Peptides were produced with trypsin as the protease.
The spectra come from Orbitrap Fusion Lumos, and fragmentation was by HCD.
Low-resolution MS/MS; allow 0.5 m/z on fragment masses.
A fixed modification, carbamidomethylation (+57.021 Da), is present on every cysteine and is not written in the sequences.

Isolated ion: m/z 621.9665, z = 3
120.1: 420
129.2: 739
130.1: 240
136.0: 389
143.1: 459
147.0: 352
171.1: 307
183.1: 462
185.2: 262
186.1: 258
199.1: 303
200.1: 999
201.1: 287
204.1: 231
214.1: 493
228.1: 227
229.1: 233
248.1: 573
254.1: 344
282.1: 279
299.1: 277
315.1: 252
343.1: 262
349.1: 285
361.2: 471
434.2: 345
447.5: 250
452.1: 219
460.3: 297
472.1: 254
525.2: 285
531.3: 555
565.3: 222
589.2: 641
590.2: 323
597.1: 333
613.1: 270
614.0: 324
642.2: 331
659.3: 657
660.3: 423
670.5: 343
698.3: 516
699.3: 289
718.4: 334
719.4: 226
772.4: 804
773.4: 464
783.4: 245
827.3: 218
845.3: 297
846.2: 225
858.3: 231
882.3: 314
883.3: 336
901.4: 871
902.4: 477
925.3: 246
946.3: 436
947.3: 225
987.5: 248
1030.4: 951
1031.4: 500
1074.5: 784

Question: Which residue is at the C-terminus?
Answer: Lysine (K)

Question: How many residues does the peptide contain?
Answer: 17 amino acid residues.

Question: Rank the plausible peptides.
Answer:
#1 AQYANLGSLTM[Oxidation]TGYETK [99%]

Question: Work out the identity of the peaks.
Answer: 147.0 y1 | 248.1 y2 | 597.1 y5 | 299.1 y5²⁺ | 698.3 y6 | 845.3 y7 | 946.3 y8 | 200.1 b2 | 434.2 b4 | 718.4 b7 | 827.3 y7-H2O | 183.1 b2-NH3 | 136.0 immonium Y | 699.3 y6 13C | 947.3 y8 13C

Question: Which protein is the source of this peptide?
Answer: Carbonic anhydrase (A0A913WTA9), residues 101 to 117; it is shared, with other genes numbering 1.